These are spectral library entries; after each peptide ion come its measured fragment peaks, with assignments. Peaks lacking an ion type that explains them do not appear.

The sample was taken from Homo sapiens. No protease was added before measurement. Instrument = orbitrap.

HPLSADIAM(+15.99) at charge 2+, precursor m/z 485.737
159.08;6 int(SA), 166.05;100 y1, 173.09;33 y2-CH4SO, 183.15;8 int(PL-CO)
201.12;7 int(LS), 211.14;9 int(PL), 235.12;45 b2, 237.09;28 y2
274.10;4 int(SAD), 298.18;5 int(PLS), 330.19;35 b3-H2O, 348.20;5 b3
387.19;4 int(LSAD), 506.27;4 b5, 597.33;5 int(PLSADI), 603.29;68 b6-H2O
621.30;45 b6, 706.39;15 a7, 716.37;20 b7-H2O, 734.38;17 b7
777.43;4 a8, 787.41;10 b8-H2O, 805.42;4 b8
Match confidence: 0.99